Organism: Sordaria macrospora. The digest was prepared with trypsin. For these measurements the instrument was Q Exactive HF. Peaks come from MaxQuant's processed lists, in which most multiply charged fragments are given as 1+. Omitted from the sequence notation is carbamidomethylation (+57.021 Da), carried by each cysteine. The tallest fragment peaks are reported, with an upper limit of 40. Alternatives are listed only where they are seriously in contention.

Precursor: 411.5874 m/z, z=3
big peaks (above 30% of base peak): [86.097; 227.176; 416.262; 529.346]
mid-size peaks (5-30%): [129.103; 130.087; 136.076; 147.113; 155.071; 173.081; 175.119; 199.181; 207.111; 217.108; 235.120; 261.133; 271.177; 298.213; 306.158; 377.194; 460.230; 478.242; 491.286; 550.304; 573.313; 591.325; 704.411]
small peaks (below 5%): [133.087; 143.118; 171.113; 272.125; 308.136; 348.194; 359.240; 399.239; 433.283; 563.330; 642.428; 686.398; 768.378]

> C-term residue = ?
R = arginine.

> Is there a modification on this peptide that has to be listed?
Negative.

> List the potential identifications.
PHAATLLIGAIR - almost certain, 99%

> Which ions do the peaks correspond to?
175.12 [y1 +R] | 359.24 [y3 +AI] | 416.26 [y4 +G] | 529.35 [y5 +I] | 642.43 [y6 +L] | 235.12 [b2 +PH] | 306.16 [b3 +A] | 377.19 [b4 +A] | 478.24 [b5 +T] | 591.33 [b6 +L] | 704.41 [b7 +L] | 271.18 [y2-NH3] | 399.24 [y4-NH3] | 217.11 [b2-H2O] | 460.23 [b5-H2O] | 573.31 [b6-H2O] | 686.40 [b7-H2O] | 563.33 [a6] | 143.12 [internal IG-CO] | 171.11 [internal IG] | 199.18 [internal LL-CO] | 227.18 [internal LL] | 86.10 [L/I immonium]

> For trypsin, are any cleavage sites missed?
Zero missed sites.